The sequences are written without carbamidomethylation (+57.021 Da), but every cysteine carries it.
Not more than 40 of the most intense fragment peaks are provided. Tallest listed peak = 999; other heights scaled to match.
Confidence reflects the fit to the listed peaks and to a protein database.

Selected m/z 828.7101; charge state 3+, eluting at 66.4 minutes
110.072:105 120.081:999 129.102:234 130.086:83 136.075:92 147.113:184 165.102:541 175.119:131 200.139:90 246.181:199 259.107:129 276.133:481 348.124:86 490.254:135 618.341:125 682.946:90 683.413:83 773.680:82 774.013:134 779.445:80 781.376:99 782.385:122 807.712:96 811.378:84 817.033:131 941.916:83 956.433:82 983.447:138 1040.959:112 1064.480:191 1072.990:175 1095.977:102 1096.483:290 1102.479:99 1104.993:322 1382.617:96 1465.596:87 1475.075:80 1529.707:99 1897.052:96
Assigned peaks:
147.113,y1 +K
246.181,y2 +V
490.254,y4 +DE
618.341,y5 +K
1382.617,y11
1529.707,y12 +F
983.447,y16++
1040.959,y17++ +D
1104.993,y18++ +Q
276.133,b2 +FQ
1102.479,b9
129.102,y1-H2O
130.086,y1-NH3
1072.990,y18-CH4SO++
1095.977,y18-H2O++
1096.483,y18-NH3++
259.107,b2-NH3
110.072,Imm-H
120.081,Imm-F
Top hit: FQQDDAHIFCM[+15.9949]ESQIKDEVK (strong)
PTMs: oxidation on M11
Formula: C106H162N28O37S2
Calculated monoisotopic mass: 2483.1097 Da
Precursor error: -0.5 ppm
Intensity explained: 62%
Cleavages seen: 9 of 19
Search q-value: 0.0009
Residues the ladder does not order: F1-Q2, D5-I8, C10-I15, D17-E18

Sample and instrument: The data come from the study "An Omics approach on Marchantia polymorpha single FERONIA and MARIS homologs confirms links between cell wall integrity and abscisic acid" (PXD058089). Organism: Marchantia polymorpha. Sample details: run type: fraction series; material: thallus with rhizoids; pooled conditions: Tak-1, Tak-2, Mpfer-1, Mpmri-1; extract: strong cation exchange fractionation; fraction: SCX fraction 8. Digestion of the proteins employed trypsin. Instrument: Q Exactive Plus (fragmentation by HCD).